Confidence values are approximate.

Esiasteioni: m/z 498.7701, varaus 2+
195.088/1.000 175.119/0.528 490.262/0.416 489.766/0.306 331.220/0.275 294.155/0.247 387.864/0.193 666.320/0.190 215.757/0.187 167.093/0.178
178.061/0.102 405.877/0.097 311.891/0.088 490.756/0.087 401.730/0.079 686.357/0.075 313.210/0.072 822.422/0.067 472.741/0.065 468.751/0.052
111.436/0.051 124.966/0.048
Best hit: GHVKEDRR, 0.99
PTMs: none
Chemical formula: C40H69N17O13
Calculated mass: 995.5261 Da
Mass error: -0.4 ppm
Matched intensity: 78%
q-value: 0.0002
Observed mass: 995.526 Da
Fragment annotation: 195.088 -> b2 | 175.119 -> y1 | 490.262 -> prec-17(2+) | 489.766 -> prec-18(2+) | 331.220 -> y2 | 294.155 -> b3 | 666.320 -> b6 | 167.093 -> a2 | 401.730 -> y6(2+) | 686.357 -> y5-17 | 313.210 -> y2-18 | 822.422 -> b7

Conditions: The sample analysed here came from Frankia alni ACN14a. Sample conditions: strain: ACN14a. Proteins were proteolysed with trypsin. The mass spectrometer used for acquisition was Q Exactive.